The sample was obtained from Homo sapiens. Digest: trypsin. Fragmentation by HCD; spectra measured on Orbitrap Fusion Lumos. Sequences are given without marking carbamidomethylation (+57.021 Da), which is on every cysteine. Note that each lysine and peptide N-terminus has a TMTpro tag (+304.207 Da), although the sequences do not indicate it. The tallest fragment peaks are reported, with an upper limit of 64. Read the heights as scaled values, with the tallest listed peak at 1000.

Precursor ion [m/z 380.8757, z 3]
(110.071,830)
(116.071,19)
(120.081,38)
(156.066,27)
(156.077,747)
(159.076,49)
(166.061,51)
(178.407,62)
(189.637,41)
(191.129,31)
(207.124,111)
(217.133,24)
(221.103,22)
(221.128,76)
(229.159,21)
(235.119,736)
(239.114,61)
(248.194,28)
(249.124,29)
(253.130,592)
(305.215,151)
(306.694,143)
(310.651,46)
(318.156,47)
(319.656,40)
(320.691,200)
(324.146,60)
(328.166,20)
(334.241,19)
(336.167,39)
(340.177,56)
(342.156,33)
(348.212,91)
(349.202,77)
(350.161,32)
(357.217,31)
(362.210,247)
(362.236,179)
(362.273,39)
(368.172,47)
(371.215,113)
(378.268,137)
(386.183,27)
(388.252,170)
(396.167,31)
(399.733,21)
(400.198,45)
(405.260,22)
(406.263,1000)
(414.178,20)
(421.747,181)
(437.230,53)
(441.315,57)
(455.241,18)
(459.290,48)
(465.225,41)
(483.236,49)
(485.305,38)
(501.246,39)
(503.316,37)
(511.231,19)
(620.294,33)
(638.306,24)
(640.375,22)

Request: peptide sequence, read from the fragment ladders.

At charge 3+, a precursor m/z of 380.8757 gives a neutral mass of 1139.605 Da.

In the y series, reading runs from the C-terminus and begins at water plus a proton (19.018):
y1 156.077: +137.059 = H
y2 253.130: +97.053 = P
y3 400.198: +147.068 = F
y4 501.246: +101.048 = T
y5 638.306: +137.060 = H
From the last y ion to the whole peptide (MH+): 502.31 = a gap that could be P + T, after taking off the terminal +304.21

Take a proton (1.007) as the start and read the b series from the N-terminus:
b1 406.263: +405.256 = T with the terminal +304.21
b2 503.316: +97.053 = P
b3 640.375: +137.059 = H

The match is the peptide TPHTFPH. Its calculated mass is 1139.605 Da.

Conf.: 99%
Peak annotations:
- imm. H, 110.071
- imm. F, 120.081
- y1, 156.077
- int(HT-H2O), 221.103
- int(TF-CO), 221.128
- y2-H2O, 235.119
- int(HT), 239.114
- int(TF), 249.124
- y2, 253.130
- intact tag, 305.215
- y5-H2O++, 310.651
- int(PHT-H2O), 318.156
- y5++, 319.656
- b3++, 320.691
- int(PHT), 336.167
- b4-H2O++, 362.210
- int(HTF-H2O), 368.172
- b4++, 371.215
- a1, 378.268
- int(HTF), 386.183
- y3, 400.198
- b1, 406.263
- y4-H2O, 483.236
- b2-H2O, 485.305
- y4, 501.246
- b2, 503.316
- y5-H2O, 620.294
- y5, 638.306
- b3, 640.375